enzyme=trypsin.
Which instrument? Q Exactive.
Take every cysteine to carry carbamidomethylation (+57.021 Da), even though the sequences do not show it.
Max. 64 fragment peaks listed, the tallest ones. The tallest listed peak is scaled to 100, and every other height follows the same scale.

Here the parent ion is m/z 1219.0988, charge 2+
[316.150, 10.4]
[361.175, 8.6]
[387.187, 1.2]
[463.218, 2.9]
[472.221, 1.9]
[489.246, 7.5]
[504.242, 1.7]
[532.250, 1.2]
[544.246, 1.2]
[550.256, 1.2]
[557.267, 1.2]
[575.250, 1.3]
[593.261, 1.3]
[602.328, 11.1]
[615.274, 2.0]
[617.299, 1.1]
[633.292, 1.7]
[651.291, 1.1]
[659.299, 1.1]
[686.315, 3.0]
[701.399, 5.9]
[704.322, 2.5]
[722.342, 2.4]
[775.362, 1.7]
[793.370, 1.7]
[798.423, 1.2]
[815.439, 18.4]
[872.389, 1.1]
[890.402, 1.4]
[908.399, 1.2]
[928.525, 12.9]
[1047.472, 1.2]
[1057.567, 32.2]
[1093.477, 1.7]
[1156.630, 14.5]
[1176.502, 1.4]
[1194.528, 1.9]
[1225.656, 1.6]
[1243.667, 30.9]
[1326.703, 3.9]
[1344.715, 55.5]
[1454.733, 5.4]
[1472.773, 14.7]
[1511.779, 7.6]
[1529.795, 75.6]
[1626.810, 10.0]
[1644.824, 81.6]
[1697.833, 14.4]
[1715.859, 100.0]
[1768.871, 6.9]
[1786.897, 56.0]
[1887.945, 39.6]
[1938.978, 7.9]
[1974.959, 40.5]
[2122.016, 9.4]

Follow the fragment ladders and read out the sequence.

The precursor m/z of 1219.0988 at charge 2+ translates to a neutral mass of 2436.183 Da.

y series, read from the C-terminus, beginning at water plus a proton (19.018):
y ion 489.246: +470.228 = residues not identified by this step
y ion 602.328: +113.082 = L/I
y ion 701.399: +99.071 = V
y ion 815.439: +114.040 = N
y ion 928.525: +113.086 = L/I
y ion 1057.567: +129.042 = E
y ion 1156.630: +99.063 = V
y ion 1243.667: +87.037 = S
y ion 1344.715: +101.048 = T
y ion 1472.773: +128.058 = Q
y ion 1529.795: +57.022 = G
y ion 1644.824: +115.029 = D
y ion 1715.859: +71.035 = A
y ion 1786.897: +71.038 = A
y ion 1887.945: +101.048 = T
y ion 1974.959: +87.014 = S
The whole peptide (MH+) lies 462.23 above the last y ion, matching residues not identified by this step

Here is the b series, read from the N-terminus and starting from a proton (1.007):
b ion 316.150: +315.143 = residues not identified by this step
b ion 463.218: +147.068 = F
b ion 550.256: +87.038 = S
b ion 722.342: +172.086 = maybe A + T; order not shown
b ion 793.370: +71.028 = A
b ion 908.399: +115.029 = D
b ion 1093.477: +185.078 = maybe A + N, or G + Q; order not shown
b ion 1194.528: +101.051 = T

These steps get as far as [315.143]FSTAADGQTSVELNVL[470.228], leaving the gaps open. L is written for L/I.

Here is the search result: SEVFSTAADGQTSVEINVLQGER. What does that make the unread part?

SEV accounts for the 315.143 gap (calc. 315.143).
QGER accounts for the 470.228 gap (calc. 470.224).
Peptide mass: 2436.177 Da (calculated).

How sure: 99%
Peak annotations: 1715.859 is y16, 1644.824 is y15, 1529.795 is y14, 1786.897 is y17, 1344.715 is y12, 1974.959 is y19, 1887.945 is y18, 1057.567 is y9, 1243.667 is y11, 815.439 is y7, 1472.773 is y13, 1156.630 is y10, 1697.833 is y16-H2O, 928.525 is y8, 602.328 is y5, 316.150 is b3, 1626.810 is y15-H2O, 1511.779 is y14-H2O, 489.246 is y4, 1768.871 is y17-H2O, 701.399 is y6, 1326.703 is y12-H2O, 463.218 is b4, 704.322 is b7-H2O, 722.342 is b7, 1194.528 is b12, 472.221 is y4-NH3, 1093.477 is b11, 775.362 is b8-H2O, 633.292 is b6-H2O, 793.370 is b8, 1225.656 is y11-H2O, 890.402 is b9-H2O, 908.399 is b9, 550.256 is b5